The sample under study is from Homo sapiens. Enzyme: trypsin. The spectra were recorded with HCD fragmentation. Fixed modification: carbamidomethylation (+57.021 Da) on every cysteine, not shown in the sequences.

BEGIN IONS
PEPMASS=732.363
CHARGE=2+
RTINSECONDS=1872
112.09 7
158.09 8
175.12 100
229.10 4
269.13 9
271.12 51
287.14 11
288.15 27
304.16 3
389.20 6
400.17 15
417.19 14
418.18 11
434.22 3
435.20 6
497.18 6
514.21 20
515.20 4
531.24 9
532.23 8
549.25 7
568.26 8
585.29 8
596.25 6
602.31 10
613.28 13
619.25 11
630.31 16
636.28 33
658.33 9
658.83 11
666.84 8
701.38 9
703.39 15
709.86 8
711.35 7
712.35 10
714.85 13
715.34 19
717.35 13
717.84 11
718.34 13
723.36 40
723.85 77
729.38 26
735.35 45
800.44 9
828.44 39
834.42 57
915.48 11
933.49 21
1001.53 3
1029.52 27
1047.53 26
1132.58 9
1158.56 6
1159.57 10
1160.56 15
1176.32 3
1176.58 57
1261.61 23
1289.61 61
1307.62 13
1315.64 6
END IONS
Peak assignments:
175.12 → y1
304.16 → y2
435.20 → y3
549.25 → y4
636.28 → y5
735.35 → y6
834.42 → y7
933.49 → y8
1047.53 → y9
1176.58 → y10
666.84 → y11(2+)
288.15 → b2
417.19 → b3
531.24 → b4
630.31 → b5
729.38 → b6
828.44 → b7
915.48 → b8
1029.52 → b9
1160.56 → b10
1289.61 → b11
158.09 → y1-NH3
287.14 → y2-NH3
418.18 → y3-NH3
532.23 → y4-NH3
619.25 → y5-NH3
1158.56 → y10-H2O
1315.64 → y11-NH3
658.33 → y11-NH3(2+)
271.12 → b2-NH3
400.17 → b3-NH3
514.21 → b4-NH3
613.28 → b5-NH3
712.35 → b6-NH3
389.20 → a3
602.31 → a5
701.38 → a6
800.44 → a7
1001.53 → a9
1132.58 → a10
1261.61 → a11
723.36 → precursor-H2O(2+)
723.85 → precursor-NH3(2+)
112.09 → immonium R-NH3
658.83 → y11-NH3(2+) isotope
Plausible peptides: {"MRENVVVSNMER": "99%"}
Mods: none
Chemical formula: C58H102N20O20S2
Theoretical neutral mass: 1462.7021 Da
Explained intensity: 85%
Bond coverage: 11 of 11
Protein: tRNA wybutosine-synthesizing protein 2 homolog (TRMT12, Q53H54)
Protein positions: 1-12
Precursor neutral mass: 1462.711 Da
Order not fixed by the main ion series: none